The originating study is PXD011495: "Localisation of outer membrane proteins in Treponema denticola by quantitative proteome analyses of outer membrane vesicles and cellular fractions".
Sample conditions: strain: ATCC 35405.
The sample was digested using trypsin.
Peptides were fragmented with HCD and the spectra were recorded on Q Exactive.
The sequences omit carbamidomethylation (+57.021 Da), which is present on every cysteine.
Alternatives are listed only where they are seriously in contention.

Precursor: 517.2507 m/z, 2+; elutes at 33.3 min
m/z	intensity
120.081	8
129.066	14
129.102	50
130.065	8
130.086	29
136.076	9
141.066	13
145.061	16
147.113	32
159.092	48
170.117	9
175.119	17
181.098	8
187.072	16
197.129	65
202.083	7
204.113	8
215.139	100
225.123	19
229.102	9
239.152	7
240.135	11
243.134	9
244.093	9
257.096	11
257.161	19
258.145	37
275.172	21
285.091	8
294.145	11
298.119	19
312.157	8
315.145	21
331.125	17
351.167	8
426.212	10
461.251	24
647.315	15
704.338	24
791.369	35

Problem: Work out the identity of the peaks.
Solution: 147.113: y1, 275.172: y2, 461.251: y3, 647.315: y5, 704.338: y6, 791.369: y7, 243.134: b2, 129.102: y1-H2O, 130.086: y1-NH3, 257.161: y2-H2O, 258.145: y2-NH3, 225.123: b2-H2O, 312.157: b3-H2O, 215.139: a2, 145.061: internal-SG, 187.072: internal-GE, 202.083: internal-SGG, 244.093: internal-GGE, 315.145: internal-WQ, 331.125: internal-SGGE, 159.092: imm. W

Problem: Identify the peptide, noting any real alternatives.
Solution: ELSGGEWQK
How sure: confident

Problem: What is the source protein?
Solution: ABC transporter, ATP-binding protein, HlyB family (TDE_0185, Q73RA6), residues 479 to 487.